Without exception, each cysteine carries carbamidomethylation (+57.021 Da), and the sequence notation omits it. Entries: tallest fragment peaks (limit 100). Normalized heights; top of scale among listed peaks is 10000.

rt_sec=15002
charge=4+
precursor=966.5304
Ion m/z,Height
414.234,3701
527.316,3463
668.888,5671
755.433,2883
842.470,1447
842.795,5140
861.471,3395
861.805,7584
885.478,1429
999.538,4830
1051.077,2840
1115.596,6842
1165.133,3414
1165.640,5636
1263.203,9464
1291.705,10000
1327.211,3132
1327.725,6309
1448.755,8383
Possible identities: {"ATQLLLDIVGGEAGPVVEAVSEQHLPQVAPVTLRAER": 0.90}
PTMs: none
Monoisotopic mass: 3862.0953 Da
Explained intensity: 81%
Bond coverage: 11 of 36
Organism: Pseudomonas putida
Matched peaks: 414.234 b(4), 527.316 b(5), 668.888 y(12)++, 755.433 b(7), 842.470 y(23)+++, 861.471 y(24)+++, 861.805 y(24)+++ M+1, 1051.077 y(19)++, 1115.596 y(20)++, 1165.133 y(21)++, 1165.640 y(21)++ M+1, 1263.203 y(23)++, 1291.705 y(24)++, 1327.211 y(25)++, 1448.755 y(28)++

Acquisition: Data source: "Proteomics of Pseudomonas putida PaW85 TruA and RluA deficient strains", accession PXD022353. The sample originates from Pseudomonas putida KT2440. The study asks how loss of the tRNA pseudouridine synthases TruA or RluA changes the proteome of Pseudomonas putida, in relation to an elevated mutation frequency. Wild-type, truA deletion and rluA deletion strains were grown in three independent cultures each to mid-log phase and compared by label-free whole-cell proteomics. The sample: strain: PaW85 (KT2440 isogenic); material: whole cells; genotype: truA deletion; medium: M9 glucose + casamino acids; time: mid-log phase. Protease: trypsin. Instrument used: LTQ Orbitrap XL.